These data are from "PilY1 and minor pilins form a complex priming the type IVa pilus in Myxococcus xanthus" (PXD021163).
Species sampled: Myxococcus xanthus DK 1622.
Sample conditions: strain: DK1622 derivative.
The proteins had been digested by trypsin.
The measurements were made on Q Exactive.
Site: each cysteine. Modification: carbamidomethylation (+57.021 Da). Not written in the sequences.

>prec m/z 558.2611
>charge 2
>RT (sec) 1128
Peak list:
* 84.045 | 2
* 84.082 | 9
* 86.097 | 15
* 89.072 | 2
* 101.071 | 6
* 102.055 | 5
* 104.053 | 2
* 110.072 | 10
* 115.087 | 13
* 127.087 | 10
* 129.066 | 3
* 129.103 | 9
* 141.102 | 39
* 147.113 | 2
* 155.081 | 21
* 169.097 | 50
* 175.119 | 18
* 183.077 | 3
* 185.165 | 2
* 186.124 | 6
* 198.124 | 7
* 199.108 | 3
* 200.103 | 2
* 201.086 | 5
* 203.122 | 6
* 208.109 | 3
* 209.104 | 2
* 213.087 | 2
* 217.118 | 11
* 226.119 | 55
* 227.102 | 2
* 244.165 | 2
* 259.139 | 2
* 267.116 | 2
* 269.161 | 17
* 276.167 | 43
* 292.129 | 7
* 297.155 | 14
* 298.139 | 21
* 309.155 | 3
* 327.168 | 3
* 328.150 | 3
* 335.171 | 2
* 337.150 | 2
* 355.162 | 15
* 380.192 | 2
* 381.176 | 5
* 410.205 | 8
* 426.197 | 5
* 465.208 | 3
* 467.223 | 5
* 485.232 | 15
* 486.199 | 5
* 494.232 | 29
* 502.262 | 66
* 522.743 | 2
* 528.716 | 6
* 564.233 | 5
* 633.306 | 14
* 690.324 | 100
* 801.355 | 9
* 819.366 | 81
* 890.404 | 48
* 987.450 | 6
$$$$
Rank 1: AGPAEGMPETR
Match confidence: firm
Modifications: none; Formula: C45H74N14O17S; Monoisotopic mass: 1114.5077 Da; Mass error: -0.1 ppm; Share of listed intensity explained: 84%; Cleavages seen: 9 of 10; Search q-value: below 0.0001; Protein: Hydroxylase (MXAN_0950, Q1DDR2); Species: Myxococcus xanthus; Observed mass: 1114.508 Da; Order taken from the database: P8-E9
Fragment matches: 175.119 = y(1), 276.167 = y(2), 502.262 = y(4), 633.306 = y(5), 690.324 = y(6), 819.366 = y(7), 890.404 = y(8), 987.450 = y(9), 494.232 = y(9)++, 522.743 = y(10)++, 129.066 = b(2), 226.119 = b(3), 297.155 = b(4), 426.197 = b(5), 259.139 = y(2)-NH3, 485.232 = y(4)-NH3, 337.150 = y(6)-NH3++, 801.355 = y(7)-H2O, 208.109 = b(3)-H2O, 465.208 = b(6)-H2O, 101.071 = a(2), 198.124 = a(3), 269.161 = a(4), 127.087 = internal GP-CO, 141.102 = internal PA-CO, 155.081 = internal GP, 169.097 = internal PA, 183.077 = internal AE-H2O, 199.108 = internal PE-CO, 201.086 = internal AE, 227.102 = internal PE, 298.139 = internal PAE, 328.150 = internal PET, 355.162 = internal GPAE, 486.199 = internal PAEGM, 84.045 = immonium E-H2O, 102.055 = immonium E, 104.053 = immonium M